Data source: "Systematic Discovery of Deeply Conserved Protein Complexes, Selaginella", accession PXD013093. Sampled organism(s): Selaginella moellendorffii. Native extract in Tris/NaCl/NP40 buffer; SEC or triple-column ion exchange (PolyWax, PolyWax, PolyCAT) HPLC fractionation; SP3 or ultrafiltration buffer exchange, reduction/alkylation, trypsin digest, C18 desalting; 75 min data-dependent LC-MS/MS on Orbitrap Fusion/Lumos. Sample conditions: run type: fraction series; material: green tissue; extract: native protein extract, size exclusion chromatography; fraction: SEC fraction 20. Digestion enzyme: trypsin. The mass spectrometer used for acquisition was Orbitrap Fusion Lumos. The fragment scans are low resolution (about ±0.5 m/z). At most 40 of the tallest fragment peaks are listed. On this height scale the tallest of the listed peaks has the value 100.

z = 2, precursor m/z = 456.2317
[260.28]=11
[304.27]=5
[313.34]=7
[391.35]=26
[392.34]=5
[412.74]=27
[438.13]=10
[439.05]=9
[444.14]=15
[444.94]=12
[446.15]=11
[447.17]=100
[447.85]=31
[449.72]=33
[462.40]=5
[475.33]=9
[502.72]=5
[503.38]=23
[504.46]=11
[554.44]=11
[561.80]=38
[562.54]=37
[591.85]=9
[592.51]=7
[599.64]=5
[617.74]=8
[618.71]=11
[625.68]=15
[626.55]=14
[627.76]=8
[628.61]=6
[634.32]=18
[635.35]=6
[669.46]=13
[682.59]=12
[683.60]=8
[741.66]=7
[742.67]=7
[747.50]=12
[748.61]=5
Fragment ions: 260.28 = y2; 391.35 = y3; 554.44 = y4; 669.46 = y5; 503.38 = b4-H2O; 634.32 = b5-H2O; 747.50 = b6-H2O; 447.17 = precursor-H2O++; 392.34 = y3 13C; 635.35 = b5-H2O 13C; 748.61 = b6-H2O 13C
Plausible peptides:
- EIDYMLK, 0.98
Elemental formula: C41H66N8O13S
Monoisotopic mass: 910.4470 Da
Mass error: +2.0 ppm
Bonds covered: 4 of 6
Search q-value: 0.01
Observed mass: 910.449 Da